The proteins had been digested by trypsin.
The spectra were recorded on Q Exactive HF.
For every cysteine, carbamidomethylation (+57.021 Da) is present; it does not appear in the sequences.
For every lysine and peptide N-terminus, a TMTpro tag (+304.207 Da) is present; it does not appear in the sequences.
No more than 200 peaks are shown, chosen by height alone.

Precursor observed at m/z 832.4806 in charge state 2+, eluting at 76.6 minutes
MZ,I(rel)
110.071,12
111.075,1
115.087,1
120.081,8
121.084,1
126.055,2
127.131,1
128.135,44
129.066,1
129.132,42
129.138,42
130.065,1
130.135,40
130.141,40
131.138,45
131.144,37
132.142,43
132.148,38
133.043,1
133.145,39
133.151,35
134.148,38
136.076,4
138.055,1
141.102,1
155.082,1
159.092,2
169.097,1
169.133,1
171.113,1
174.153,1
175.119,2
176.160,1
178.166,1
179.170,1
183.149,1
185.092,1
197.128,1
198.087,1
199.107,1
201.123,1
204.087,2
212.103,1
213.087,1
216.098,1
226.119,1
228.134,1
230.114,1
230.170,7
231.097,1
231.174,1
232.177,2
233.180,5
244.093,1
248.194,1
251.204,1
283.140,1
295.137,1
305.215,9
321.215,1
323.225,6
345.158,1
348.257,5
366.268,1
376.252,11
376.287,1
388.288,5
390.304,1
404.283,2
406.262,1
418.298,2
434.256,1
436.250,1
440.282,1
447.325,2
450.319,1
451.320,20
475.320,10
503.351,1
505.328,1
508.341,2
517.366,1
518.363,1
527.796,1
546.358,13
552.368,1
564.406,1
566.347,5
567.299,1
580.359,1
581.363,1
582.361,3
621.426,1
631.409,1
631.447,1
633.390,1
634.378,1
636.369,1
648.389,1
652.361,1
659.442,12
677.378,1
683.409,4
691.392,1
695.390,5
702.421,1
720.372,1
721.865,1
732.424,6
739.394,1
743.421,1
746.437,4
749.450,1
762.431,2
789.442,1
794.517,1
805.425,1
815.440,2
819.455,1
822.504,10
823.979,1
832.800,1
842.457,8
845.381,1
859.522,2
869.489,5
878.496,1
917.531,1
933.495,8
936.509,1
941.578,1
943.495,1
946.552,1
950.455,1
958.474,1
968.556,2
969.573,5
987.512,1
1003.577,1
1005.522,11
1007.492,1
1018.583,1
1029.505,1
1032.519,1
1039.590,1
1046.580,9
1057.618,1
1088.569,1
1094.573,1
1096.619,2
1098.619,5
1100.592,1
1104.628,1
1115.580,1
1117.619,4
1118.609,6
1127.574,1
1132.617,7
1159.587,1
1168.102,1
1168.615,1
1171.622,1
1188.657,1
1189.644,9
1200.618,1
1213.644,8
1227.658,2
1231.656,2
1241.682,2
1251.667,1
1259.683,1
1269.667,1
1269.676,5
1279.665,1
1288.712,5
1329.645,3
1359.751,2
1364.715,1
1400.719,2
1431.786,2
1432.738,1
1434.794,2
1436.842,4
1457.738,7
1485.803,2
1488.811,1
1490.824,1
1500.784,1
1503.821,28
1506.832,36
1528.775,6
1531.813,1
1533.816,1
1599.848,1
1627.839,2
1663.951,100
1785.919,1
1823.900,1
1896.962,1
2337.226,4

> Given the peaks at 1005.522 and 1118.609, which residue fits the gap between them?
The step is 113.087; leucine or isoleucine (L/I) has residue mass 113.084 and matches it.

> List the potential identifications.
AVALYFEDK
Reliability: near certain
Other contenders: n/a

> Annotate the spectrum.
* 451.32 = y1
* 566.35 = y2
* 695.39 = y3
* 842.46 = y4
* 1005.52 = y5
* 1118.61 = y6
* 1189.64 = y7
* 1288.71 = y8
* 376.25 = b1
* 475.32 = b2
* 546.36 = b3
* 659.44 = b4
* 822.50 = b5
* 969.57 = b6
* 1098.62 = b7
* 1213.64 = b8
* 677.38 = y3-H2O
* 987.51 = y5-H2O
* 1100.59 = y6-H2O
* 1171.62 = y7-H2O
* 348.26 = a1
* 447.33 = a2
* 518.36 = a3
* 631.45 = a4
* 941.58 = a6
* 1663.95 = prec
* 120.08 = F immonium
* 136.08 = Y immonium
* 305.22 = cleaved tag
* 127.13 = tag reporter
* 128.14 = tag reporter
* 129.13 = tag reporter
* 129.14 = tag reporter
* 130.14 = tag reporter
* 130.14 = tag reporter
* 131.14 = tag reporter
* 131.14 = tag reporter
* 132.14 = tag reporter
* 132.15 = tag reporter
* 133.15 = tag reporter
* 133.15 = tag reporter
* 134.15 = tag reporter
* 121.08 = F immonium isotope
Likely interfering peptide: VVQDLSGEHMGAVWTMK [z=3] - b2 503.35, y2 582.36, b3 631.41, y3 683.41, b4 746.44, b5 859.52, y4 869.49, b6 946.55, y5 968.56, b7 1003.58, y6 1039.59, y7 1096.62, b8 1132.62, y8 1227.66, b9 1269.68, y9 1364.72, b10 1400.72, b11 1457.74, b12 1528.78, b13 1627.84